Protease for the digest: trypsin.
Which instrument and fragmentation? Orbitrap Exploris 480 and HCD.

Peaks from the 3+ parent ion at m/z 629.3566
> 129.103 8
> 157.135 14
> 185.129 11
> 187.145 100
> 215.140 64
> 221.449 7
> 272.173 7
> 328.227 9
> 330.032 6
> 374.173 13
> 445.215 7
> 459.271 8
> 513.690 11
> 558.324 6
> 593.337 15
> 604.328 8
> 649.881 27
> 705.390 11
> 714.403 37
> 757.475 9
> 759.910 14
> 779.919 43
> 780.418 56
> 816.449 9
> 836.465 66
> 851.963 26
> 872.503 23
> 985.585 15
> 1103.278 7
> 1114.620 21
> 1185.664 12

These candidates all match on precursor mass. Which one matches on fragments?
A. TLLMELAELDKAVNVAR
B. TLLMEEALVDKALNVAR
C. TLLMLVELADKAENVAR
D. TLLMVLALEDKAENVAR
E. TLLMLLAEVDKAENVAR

A

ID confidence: 99%
Peaks accounted for: {"int(LA-CO)": 157.135, "int(LA)": 185.129, "a2+": 187.145, "b2+": 215.140, "b3+": 328.227, "int(MELA)": 445.215, "b4+": 459.271, "y11++": 593.337, "y12++": 649.881, "b13-H2O++": 705.390, "b13++": 714.403, "y7+": 757.475, "y14++": 779.919, "y14++ isotope": 780.418, "y15++": 836.465, "y8+": 872.503, "y9+": 985.585, "y10+": 1114.620, "y11+": 1185.664}